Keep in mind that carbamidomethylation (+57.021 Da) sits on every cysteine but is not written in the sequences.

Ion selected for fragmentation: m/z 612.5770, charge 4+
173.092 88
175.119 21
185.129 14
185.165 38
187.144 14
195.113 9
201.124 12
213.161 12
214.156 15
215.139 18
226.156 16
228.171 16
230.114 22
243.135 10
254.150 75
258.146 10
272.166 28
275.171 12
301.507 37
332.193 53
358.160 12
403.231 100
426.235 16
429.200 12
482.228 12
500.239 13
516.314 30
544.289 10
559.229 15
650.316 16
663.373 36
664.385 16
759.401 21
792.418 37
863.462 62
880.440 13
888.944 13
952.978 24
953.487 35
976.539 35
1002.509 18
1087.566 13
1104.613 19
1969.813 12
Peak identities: 275.171 is y2 | 332.193 is y3 | 403.231 is y4 | 516.314 is y5 | 663.373 is y6 | 792.418 is y7 | 863.462 is y8 | 976.539 is y9 | 1104.613 is y10 | 888.944 is y17²⁺ | 952.978 is y18²⁺ | 1002.509 is y19²⁺ | 173.092 is b2 | 230.114 is b3 | 258.146 is y2-NH3 | 1087.566 is y10-NH3 | 544.289 is y10-NH3²⁺ | 880.440 is y17-NH3²⁺ | 426.235 is b5-H2O | 185.129 is internal-LA | 185.165 is internal-IV-CO | 187.144 is internal-TI-CO | 213.161 is internal-IV | 215.139 is internal-TI | 228.171 is internal-VK | 953.487 is y18²⁺ isotope
Top hit: TAGTIVKDEGEGGKQLAEFLAGQK, very strong, 99%
Molecular formula: C106H175N29O37; Error: +3.5 ppm; Share of listed intensity explained: 68%; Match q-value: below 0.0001; Neutral mass: 2446.279 Da; Order not shown by the fragments: T1-A2, T4-I5, D8-K14, Q23-K24

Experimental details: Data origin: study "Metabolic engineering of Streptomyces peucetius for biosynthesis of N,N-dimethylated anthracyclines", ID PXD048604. Organism: Streptomyces peucetius subsp. caesius. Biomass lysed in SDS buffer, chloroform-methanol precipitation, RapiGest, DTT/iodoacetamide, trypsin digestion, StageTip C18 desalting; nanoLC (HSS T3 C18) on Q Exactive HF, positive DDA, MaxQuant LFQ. enzyme=trypsin. Fragmentation by HCD; spectra measured on Q Exactive HF.